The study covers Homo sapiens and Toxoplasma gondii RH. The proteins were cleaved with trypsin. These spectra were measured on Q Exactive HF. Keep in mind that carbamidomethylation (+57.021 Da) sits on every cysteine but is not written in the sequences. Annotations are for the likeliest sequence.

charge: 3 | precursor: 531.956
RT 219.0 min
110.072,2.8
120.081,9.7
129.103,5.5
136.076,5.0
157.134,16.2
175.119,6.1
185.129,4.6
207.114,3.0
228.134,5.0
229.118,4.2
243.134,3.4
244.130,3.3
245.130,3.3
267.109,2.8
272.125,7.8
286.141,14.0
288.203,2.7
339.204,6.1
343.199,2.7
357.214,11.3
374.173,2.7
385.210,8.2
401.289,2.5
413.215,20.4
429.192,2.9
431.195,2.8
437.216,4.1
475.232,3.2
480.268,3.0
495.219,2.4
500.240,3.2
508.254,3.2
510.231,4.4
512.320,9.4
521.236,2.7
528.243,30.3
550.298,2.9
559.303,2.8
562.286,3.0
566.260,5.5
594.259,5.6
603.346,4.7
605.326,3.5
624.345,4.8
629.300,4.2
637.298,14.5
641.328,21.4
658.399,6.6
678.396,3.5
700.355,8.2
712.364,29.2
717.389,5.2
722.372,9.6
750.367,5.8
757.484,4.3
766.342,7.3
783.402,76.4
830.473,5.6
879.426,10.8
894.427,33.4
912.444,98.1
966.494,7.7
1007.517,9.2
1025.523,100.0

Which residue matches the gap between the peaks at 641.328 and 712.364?
It works out to 71.036, which fits alanine (A) (residue mass 71.037).

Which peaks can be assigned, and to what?
- y3 +HEK, 413.22
- y3++, 207.11
- y4 +D, 528.24
- y5 +I, 641.33
- y6 +A, 712.36
- y7 +A, 783.40
- y8 +E, 912.44
- y9 +I, 1025.52
- b2 +AI, 185.13
- y1-H2O, 129.10
- y4-H2O, 510.23
- y8-H2O, 894.43
- y9-H2O, 1007.52
- a2, 157.13
- int. LD, 229.12
- int. IE, 243.13
- int. HE, 267.11
- int. DGV, 272.13
- int. LDG, 286.14
- int. LDGV, 385.21
- int. AIDH, 437.22
- int. IDHE, 495.22
- imm. H, 110.07

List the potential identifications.
AILDGVIEAAIDHEK
Confidence: firm, 99%